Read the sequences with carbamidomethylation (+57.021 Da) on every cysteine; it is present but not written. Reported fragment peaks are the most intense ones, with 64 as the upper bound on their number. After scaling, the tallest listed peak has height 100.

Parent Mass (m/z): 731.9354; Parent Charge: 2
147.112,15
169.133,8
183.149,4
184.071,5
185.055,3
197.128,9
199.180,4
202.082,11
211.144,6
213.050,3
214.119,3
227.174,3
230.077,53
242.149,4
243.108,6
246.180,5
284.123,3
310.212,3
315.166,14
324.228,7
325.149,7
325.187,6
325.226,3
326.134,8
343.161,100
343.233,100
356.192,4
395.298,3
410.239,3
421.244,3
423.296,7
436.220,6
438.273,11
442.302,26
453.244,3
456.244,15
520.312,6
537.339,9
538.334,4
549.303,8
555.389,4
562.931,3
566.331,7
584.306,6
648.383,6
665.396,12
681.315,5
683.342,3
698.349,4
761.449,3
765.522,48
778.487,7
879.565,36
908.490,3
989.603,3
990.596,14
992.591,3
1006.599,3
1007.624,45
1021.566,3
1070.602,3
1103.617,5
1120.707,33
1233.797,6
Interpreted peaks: 147.112 y1, 246.180 y2, 343.233 y3, 442.302 y4, 555.389 y5, 765.522 y7, 879.565 y8, 1007.624 y9, 1120.707 y10, 1233.797 y11, 230.077 b2, 343.161 b3, 456.244 b4, 584.306 b5, 698.349 b6, 908.490 b8, 1021.566 b9, 990.596 y9-NH3, 213.050 b2-NH3, 325.149 b3-H2O, 326.134 b3-NH3, 681.315 b6-NH3, 1103.617 b10-NH3, 202.082 a2, 315.166 a3, 169.133 internal VP-CO, 183.149 internal PL-CO, 197.128 internal VP, 199.180 internal LL-CO, 211.144 internal PL, 227.174 internal LL, 242.149 internal LQ, 243.108 internal QN, 310.212 internal LVP, 324.228 internal PLL, 325.187 internal NPL, 356.192 internal LQN, 423.296 internal PLLV, 438.273 internal NPLL, 453.244 internal LQNP
Match: NDLLQNPLLVPVK - 99%
PTMs: none
Chemical formula: C67H115N17O19
Mass error: +0.5 ppm
Share of listed intensity explained: 85%
Protein: Ribosome biogenesis protein BOP1 (BOP1, Q14137)
Location: 696-708
Observed mass: 1461.856 Da
Order taken from the database: N1-D2, P7-L8

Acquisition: Biological source: Homo sapiens. The fragments were produced by HCD.